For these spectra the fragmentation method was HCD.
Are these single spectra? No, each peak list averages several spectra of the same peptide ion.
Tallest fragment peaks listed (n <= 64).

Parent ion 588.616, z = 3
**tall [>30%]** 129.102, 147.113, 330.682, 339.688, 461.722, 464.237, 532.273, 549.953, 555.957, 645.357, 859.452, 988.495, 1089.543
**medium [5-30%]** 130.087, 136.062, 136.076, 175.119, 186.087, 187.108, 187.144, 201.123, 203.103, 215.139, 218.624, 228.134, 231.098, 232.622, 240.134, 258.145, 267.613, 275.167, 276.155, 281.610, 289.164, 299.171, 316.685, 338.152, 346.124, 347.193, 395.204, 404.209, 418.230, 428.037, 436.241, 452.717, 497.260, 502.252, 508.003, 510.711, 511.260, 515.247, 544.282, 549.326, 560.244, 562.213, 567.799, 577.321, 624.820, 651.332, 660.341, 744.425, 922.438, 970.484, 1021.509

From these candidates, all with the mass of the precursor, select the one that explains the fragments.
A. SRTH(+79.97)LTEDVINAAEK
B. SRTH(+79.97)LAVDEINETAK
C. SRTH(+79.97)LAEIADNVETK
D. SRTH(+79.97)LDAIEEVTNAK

A

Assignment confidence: almost certain
Assignments: {"147.113": "y1", "276.155": "y2", "347.193": "y3", "418.230": "y4", "532.273": "y5", "645.357": "y6", "744.425": "y7", "859.452": "y8", "988.495": "y9", "1089.543": "y10", "562.213": "b4", "281.610": "b4^2", "338.152": "b5^2", "510.711": "b8^2", "560.244": "b9^2", "129.102": "y1-18", "130.087": "y1-17", "258.145": "y2-18", "515.247": "y5-17", "970.484": "y9-18", "555.957": "p-98^3", "299.171": "int INA", "346.124": "int TED"}